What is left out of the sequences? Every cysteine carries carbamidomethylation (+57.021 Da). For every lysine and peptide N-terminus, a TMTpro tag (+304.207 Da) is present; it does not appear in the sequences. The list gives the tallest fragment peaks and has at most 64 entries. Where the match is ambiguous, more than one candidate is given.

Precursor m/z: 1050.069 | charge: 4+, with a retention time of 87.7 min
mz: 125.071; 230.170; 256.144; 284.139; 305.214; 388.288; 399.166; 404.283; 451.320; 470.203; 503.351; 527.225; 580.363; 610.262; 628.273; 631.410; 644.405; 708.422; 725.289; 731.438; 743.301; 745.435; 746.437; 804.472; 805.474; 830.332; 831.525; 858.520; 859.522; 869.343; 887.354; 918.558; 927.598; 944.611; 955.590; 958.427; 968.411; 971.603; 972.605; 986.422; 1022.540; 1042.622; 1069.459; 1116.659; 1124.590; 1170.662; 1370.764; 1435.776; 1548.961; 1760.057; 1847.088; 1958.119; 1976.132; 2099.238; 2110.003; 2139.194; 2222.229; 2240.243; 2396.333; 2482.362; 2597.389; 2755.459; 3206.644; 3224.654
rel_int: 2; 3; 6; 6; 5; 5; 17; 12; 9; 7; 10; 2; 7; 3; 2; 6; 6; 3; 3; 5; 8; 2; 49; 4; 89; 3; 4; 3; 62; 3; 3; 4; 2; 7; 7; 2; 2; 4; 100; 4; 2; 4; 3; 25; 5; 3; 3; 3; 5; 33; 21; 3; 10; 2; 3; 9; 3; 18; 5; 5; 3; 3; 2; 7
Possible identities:
* VVQDLIPWDAGTDSGVTYESPNKPTIPQEK [99%]
PTMs: only the fixed ones; Share of listed intensity explained: 85%; Measured neutral mass: 4196.247 Da; Stretches of unproven order: P7-D9, A10-S14, G15-V16, P21-N22, P24-T25
Fragment assignments: int. PW-CO 256.144 | int. PW 284.139 | intact tag 305.214 | int. PWD 399.166 | b1 404.283 | y1 451.320 | int. PWDA 470.203 | b2 503.351 | int. PWDAG 527.225 | y2 580.363 | int. PWDAGT 628.273 | b3 631.410 | int. PNK 644.405 | y3 708.422 | int. SPNK 731.438 | b4 746.437 | y4 805.474 | a5 831.525 | b5 859.522 | y5 918.558 | a6 944.611 | int. PNKPTI 955.590 | b6 972.605 | y7 1116.659 | b9 1370.764 | y8 1548.961 | y10 1760.057 | y11 1847.088 | y12-H2O 1958.119 | y12 1976.132 | y13 2139.194 | y14-H2O 2222.229 | y14 2240.243 | y16 2396.333

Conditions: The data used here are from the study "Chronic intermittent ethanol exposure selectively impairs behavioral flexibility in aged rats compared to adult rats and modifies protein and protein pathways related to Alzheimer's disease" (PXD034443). The analysed material came from Rattus norvegicus. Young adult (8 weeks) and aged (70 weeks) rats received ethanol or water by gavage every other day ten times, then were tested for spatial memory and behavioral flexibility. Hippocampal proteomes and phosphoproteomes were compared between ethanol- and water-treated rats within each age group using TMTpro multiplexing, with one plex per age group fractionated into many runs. Sample conditions: material: hippocampus; time: aged (70 weeks old at start); tmt mix: ethanol gavage and water gavage rats; fraction: 3. Enzyme: trypsin. Analysis was carried out on Q Exactive HF.